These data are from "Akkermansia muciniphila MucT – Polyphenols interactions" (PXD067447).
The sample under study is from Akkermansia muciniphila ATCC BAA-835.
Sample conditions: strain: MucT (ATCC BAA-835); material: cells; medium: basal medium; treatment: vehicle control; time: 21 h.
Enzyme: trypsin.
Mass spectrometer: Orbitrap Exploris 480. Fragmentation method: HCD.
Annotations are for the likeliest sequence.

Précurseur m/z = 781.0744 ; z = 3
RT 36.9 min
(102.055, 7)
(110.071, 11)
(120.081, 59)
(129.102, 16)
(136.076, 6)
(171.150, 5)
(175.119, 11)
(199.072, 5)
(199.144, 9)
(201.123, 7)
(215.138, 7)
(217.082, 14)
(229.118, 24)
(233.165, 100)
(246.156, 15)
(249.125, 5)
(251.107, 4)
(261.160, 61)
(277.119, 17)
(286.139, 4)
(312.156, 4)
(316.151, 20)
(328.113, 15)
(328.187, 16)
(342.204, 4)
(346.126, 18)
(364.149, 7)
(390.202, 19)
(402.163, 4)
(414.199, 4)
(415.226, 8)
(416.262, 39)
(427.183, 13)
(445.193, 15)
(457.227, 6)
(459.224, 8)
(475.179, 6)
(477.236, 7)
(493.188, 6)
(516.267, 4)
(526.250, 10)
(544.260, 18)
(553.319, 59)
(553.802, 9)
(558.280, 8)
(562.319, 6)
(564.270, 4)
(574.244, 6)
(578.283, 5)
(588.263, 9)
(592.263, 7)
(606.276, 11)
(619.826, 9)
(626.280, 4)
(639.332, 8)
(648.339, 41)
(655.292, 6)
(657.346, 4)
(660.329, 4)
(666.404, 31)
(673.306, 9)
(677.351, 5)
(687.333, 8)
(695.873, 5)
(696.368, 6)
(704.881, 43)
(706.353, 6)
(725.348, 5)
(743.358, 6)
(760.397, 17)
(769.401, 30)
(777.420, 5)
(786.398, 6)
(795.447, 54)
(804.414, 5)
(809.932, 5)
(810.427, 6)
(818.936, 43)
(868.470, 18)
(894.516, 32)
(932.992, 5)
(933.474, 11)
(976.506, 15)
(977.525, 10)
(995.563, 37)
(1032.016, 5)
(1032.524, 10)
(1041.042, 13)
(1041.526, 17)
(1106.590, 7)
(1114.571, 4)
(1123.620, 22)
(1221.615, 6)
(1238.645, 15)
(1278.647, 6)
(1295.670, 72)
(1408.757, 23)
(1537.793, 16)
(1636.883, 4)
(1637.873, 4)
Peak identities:
102.055 → immonium E
110.071 → immonium H
120.081 → immonium F
171.150 → int(VV-CO)
175.119 → y(1)
199.072 → int(ES-H2O)
199.144 → int(VV)
201.123 → int(TV)
217.082 → int(ES)
229.118 → int(EV)
233.165 → a(2)
246.156 → y(2)
249.125 → int(FE-CO)
261.160 → b(2)
277.119 → int(FE)
286.139 → int(IGD)
316.151 → int(SEV)
328.113 → int(ESE-H2O)
328.187 → int(EVV)
342.204 → int(VEI)
346.126 → int(ESE)
364.149 → int(FES)
390.202 → b(3)
402.163 → int(GDQT)
414.199 → int(IGDQ)
416.262 → y(4)
445.193 → int(ESEV)
457.227 → int(EVVE)
459.224 → b(4)-H2O
477.236 → b(4)
553.319 → y(5)
553.802 → y(10)-NH3²⁺
562.319 → y(10)²⁺
578.283 → a(5)
588.263 → b(5)-H2O
606.276 → b(5)
619.826 → y(11)²⁺
639.332 → y(12)-H2O²⁺
648.339 → y(12)²⁺
666.404 → y(6)
687.333 → b(6)-H2O
695.873 → y(13)-H2O²⁺
696.368 → y(13)-NH3²⁺
704.881 → y(13)²⁺
760.397 → y(14)-H2O²⁺
769.401 → y(14)²⁺
786.398 → b(7)-H2O
795.447 → y(7)
804.414 → b(7)
809.932 → y(15)-H2O²⁺
810.427 → y(15)-NH3²⁺
818.936 → y(15)²⁺
868.470 → y(16)²⁺
894.516 → y(8)
932.992 → y(17)²⁺
976.506 → y(18)²⁺
995.563 → y(9)
1032.016 → y(19)-H2O²⁺
1032.524 → y(19)-NH3²⁺
1106.590 → y(10)-NH3
1114.571 → y(20)²⁺
1123.620 → y(10)
1221.615 → y(11)-NH3
1238.645 → y(11)
1278.647 → y(12)-NH3
1295.670 → y(12)
1408.757 → y(13)
1537.793 → y(14)
Plausible peptides:
- LFESEVVEIGDQTVEIHGIAR: 0.99
Modified residues: none
Formula: C103H165N27O35
Theoretical neutral mass: 2340.1961 Da
Mass error: +2.2 ppm
Intensity explained: 84%
Backbone bonds with an ion: 19 of 20
From protein: Transcription termination/antitermination protein NusA (nusA, B2UQQ4)
Neutral mass: 2340.201 Da